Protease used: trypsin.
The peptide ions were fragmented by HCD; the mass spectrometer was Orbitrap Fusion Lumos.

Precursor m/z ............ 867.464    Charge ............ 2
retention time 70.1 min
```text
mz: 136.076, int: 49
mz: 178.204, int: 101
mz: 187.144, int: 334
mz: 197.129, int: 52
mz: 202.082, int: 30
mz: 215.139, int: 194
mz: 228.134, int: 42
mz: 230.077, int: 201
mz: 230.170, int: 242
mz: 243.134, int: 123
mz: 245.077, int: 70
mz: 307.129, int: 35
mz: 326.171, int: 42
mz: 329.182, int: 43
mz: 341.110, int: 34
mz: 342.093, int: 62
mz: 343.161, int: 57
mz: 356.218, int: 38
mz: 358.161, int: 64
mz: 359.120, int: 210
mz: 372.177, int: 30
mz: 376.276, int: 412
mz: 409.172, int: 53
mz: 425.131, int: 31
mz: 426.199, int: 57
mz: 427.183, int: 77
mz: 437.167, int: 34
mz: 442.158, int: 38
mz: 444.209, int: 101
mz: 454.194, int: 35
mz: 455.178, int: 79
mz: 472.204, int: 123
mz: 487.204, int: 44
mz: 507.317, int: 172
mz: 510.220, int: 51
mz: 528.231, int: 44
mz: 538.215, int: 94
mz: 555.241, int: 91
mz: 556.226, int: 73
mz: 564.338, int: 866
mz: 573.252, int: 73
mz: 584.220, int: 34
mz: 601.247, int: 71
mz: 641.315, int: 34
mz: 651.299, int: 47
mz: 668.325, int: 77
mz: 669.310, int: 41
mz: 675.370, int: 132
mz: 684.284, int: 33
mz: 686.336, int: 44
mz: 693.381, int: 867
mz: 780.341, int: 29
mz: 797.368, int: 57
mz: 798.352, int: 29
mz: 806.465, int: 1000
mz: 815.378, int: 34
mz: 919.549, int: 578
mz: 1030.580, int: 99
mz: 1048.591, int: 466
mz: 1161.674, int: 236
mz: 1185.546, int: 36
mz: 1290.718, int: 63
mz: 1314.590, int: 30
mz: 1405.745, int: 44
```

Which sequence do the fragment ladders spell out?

Converting the precursor at m/z 867.464 (2+) to neutral mass gives 1732.913 Da.

For the y series, read from the C-terminus and start from water plus a proton (19.018):
y1 376.276: +357.258 = K(+229.16)
y2 507.317: +131.041 = M
y3 564.338: +57.021 = G
y4 693.381: +129.043 = E
y5 806.465: +113.084 = L/I
y6 919.549: +113.084 = L/I
y7 1048.591: +129.042 = E
y8 1161.674: +113.083 = L/I
y9 1290.718: +129.044 = E
y10 1405.745: +115.027 = D
Interval from the last y ion to the full peptide (MH+): 328.18 = an open gap

b ladder, starting at 1.007 for a proton, read from the N-terminus:
b2 215.139: +214.132 = a mass that would fit L/I + T
b3 329.182: +114.043 = N
b4 444.209: +115.027 = D
b5 573.252: +129.043 = E
b6 686.336: +113.084 = L/I
b7 815.378: +129.042 = E

Partial sequence: <214.132>NDELELLEGMK(tmt). Any L could be I.

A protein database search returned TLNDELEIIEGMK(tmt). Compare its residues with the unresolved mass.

214.132 Da is TL, whose residues add up to 214.132.
Calculated mass 1732.912 Da; observed 1732.913 Da.

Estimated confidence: almost certain, 99%
Interpreted peaks:
a2: 187.144
b2-H2O: 197.129
int(ND-CO): 202.082
b2: 215.139
int(LN): 228.134
int(ND): 230.077
intact tag: 230.170
int(EL): 243.134
int(DE): 245.077
b3: 329.182
int(NDE-H2O): 341.110
int(LND): 343.161
int(LEI): 356.218
int(DEL): 358.161
int(NDE): 359.120
int(ELE): 372.177
y1: 376.276
b4-H2O: 426.199
b4-NH3: 427.183
b4: 444.209
int(LNDE): 472.204
int(DELE): 487.204
y2: 507.317
b5-H2O: 555.241
b5-NH3: 556.226
y3: 564.338
b5: 573.252
b6-H2O: 668.325
b6-NH3: 669.310
y4-H2O: 675.370
b6: 686.336
y4: 693.381
b7-H2O: 797.368
b7-NH3: 798.352
y5: 806.465
b7: 815.378
y6: 919.549
y7-H2O: 1030.580
y7: 1048.591
y8: 1161.674
y9: 1290.718
y10: 1405.745